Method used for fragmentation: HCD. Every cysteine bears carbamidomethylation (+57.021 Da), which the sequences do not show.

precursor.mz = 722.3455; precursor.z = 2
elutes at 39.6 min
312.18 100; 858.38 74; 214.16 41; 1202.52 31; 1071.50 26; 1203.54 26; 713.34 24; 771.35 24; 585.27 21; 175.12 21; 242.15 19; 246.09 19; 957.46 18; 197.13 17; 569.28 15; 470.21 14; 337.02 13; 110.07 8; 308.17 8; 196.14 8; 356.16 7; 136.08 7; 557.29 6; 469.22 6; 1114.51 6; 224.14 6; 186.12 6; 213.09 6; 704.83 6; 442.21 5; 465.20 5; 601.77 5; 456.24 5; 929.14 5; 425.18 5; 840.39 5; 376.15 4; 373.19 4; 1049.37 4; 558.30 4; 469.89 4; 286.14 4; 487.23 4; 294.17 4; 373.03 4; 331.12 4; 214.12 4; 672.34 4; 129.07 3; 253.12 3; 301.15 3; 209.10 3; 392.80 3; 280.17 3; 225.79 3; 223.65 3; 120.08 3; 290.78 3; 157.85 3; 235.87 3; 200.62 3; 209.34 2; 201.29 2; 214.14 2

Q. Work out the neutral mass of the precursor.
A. Take the m/z, subtract 1.00728, multiply what remains by 2, and you get 1442.676 Da.

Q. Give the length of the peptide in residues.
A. Residue count: 12.

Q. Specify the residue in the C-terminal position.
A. Arginine, symbol R.

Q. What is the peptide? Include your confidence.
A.
1) QIMNVSWSADHR - 99%

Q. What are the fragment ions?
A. [(312.18, "y2+"), (858.38, "y7+"), (214.16, "a2+"), (1071.50, "y9+"), (713.34, "prec-H2O++"), (771.35, "y6+"), (585.27, "y5+"), (175.12, "y1+"), (242.15, "b2+"), (246.09, "internal-MN"), (957.46, "y8+"), (569.28, "b5-NH3+"), (470.21, "b4-NH3+"), (110.07, "immonium H"), (356.16, "b3-NH3+"), (469.22, "b4-H2O+"), (224.14, "b2-H2O+"), (186.12, "internal-NV-CO"), (601.77, "y10++"), (373.19, "b3+"), (487.23, "b4+"), (294.17, "y2-H2O+"), (214.12, "internal-NV")]

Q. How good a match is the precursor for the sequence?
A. The m/z calculates to 722.3435, so the error is +2.7 ppm.

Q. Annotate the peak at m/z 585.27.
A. What appears at m/z 585.27 is y5+, namely the last 5 residues (SADHR), charge 1+.

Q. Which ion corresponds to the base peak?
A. Peak m/z 312.18 -> y2+: the last 2 residues (HR), charge 1+.